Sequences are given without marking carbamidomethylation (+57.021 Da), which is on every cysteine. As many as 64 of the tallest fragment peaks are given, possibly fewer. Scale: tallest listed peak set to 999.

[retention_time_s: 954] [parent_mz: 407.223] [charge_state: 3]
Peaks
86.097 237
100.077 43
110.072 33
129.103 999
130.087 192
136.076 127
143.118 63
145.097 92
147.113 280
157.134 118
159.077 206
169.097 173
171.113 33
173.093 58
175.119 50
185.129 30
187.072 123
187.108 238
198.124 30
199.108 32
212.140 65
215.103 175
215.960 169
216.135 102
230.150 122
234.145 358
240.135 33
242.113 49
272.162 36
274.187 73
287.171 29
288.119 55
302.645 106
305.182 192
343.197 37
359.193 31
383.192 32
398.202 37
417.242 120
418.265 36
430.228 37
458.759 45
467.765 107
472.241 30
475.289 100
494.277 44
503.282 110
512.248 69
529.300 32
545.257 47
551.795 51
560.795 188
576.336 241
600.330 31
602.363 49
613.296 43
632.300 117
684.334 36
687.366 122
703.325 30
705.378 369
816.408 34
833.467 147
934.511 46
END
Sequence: VDATKETGLASK
Est. probability: 0.99
Mods: none
Molecular formula: C51H90N14O20
Cleavages seen: 11 of 11
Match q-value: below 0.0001
Precursor neutral mass: 1218.647 Da
Peak identities: 86.097 imm. L/I; 129.103 y_1-H2O; 130.087 y_1-NH3; 143.118 int GL-CO; 145.097 int AT-CO; 147.113 y_1; 157.134 int LA-CO; 159.077 int TG; 171.113 int GL; 173.093 int AT; 185.129 int LA; 187.072 int DA; 187.108 a_2; 212.140 int TK-H2O; 215.103 b_2; 216.135 y_2-H2O; 230.150 int TK; 234.145 y_2; 272.162 int TGL; 287.171 y_3-H2O; 288.119 int DAT; 305.182 y_3; 343.197 int TGLA; 359.193 int TKE; 417.242 y_8^2; 418.265 y_4; 430.228 int ATKE; 458.759 y_9-H2O^2; 467.765 y_9^2; 475.289 y_5; 494.277 y_10-H2O^2; 503.282 y_10^2; 551.795 y_11-H2O^2; 560.795 y_11^2; 576.336 y_6; 687.366 y_7-H2O; 705.378 y_7; 833.467 y_8; 934.511 y_9

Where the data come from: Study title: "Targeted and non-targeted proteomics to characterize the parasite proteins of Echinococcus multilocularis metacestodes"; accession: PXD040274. organism=Echinococcus multilocularis. The study characterises the proteome of in vitro grown Echinococcus multilocularis metacestodes, comparing vesicle tissue, vesicle fluid and conditioned culture medium, plus vesicle fluid from infected mice, and uses targeted proteomics to follow uptake of HA-tagged antigen B subunits. Recorded for this sample: material: metacestode vesicle tissue; method: nanoLC C18, Q Exactive, data-dependent label-free. The digestion used trypsin. Fragmentation was done with HCD.